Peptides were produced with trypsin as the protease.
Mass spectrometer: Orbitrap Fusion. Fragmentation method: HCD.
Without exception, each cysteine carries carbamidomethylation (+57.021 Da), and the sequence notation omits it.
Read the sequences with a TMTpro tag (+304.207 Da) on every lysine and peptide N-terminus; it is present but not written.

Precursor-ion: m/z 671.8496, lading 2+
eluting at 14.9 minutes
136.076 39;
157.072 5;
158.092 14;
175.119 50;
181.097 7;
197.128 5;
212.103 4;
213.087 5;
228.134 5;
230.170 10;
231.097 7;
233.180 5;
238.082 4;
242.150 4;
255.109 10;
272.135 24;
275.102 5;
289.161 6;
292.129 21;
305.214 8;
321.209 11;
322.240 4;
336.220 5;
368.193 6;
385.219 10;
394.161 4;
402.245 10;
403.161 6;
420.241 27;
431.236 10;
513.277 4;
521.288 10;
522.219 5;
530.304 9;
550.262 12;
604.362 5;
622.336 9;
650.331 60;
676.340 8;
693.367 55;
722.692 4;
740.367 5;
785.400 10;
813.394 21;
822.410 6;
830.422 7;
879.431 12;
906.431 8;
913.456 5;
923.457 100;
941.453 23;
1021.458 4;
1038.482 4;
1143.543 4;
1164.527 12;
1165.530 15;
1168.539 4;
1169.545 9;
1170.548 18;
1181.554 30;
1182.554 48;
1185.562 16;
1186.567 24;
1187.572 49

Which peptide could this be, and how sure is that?
DTEYQLNR, probability 0.99

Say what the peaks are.
175.119 = y1, 289.161 = y2, 402.245 = y3, 530.304 = y4, 693.367 = y5, 822.410 = y6, 923.457 = y7, 420.241 = b1, 521.288 = b2, 650.331 = b3, 813.394 = b4, 941.453 = b5, 158.092 = y1-NH3, 272.135 = y2-NH3, 385.219 = y3-NH3, 513.277 = y4-NH3, 676.340 = y5-NH3, 906.431 = y7-NH3, 622.336 = a3, 785.400 = a4, 913.456 = a5, 213.087 = internal-TE-H2O, 228.134 = internal-LN, 231.097 = internal-TE, 242.150 = internal-QL, 292.129 = internal-YQ, 394.161 = internal-TEY, 522.219 = internal-TEYQ, 136.076 = Imm-Y, 305.214 = tag ion

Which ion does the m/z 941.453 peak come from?
The ion at m/z 941.453 is b5, corresponding to the first 5 residues (DTEYQ), charge 1+.

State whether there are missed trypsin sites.
No.

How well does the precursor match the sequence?
By calculation the m/z is 671.8497, which means an error of -0.2 ppm.